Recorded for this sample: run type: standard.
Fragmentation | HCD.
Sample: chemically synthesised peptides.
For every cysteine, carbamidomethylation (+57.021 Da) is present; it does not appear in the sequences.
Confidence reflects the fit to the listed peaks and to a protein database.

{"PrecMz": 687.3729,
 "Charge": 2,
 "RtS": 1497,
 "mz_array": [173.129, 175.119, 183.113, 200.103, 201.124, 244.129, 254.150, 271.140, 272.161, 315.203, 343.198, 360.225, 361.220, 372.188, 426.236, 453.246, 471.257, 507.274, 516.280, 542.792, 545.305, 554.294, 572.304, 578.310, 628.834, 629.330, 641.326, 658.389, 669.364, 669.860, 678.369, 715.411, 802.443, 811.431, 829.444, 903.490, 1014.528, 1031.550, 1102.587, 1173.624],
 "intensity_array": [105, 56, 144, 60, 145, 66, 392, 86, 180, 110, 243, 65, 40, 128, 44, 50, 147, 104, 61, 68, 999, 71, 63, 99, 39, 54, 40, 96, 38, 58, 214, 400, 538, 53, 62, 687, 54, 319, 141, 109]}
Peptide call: VTAAQTSGLPSSVR
Confidence: very high, 99%
Formula: C57H100N18O21 | Mass error: +0.1 ppm | Share of listed intensity explained: 97% | Measured neutral mass: 1372.731 Da
Identified fragments:
175.119  y1
361.220  y3
545.305  y5
658.389  y6
715.411  y7
802.443  y8
903.490  y9
1031.550  y10
516.280  y10++
1102.587  y11
1173.624  y12
201.124  b2
272.161  b3
343.198  b4
471.257  b5
572.304  b6
829.444  b9
1014.528  y10-NH3
507.274  y10-H2O++
542.792  y11-H2O++
578.310  y12-H2O++
628.834  y13-H2O++
629.330  y13-NH3++
183.113  b2-H2O
254.150  b3-H2O
453.246  b5-H2O
554.294  b6-H2O
641.326  b7-H2O
811.431  b9-H2O
173.129  a2
315.203  a4
678.369  p-H2O++
200.103  int(AQ)
244.129  int(TAA)
271.140  int(AAQ)
372.188  int(TAAQ)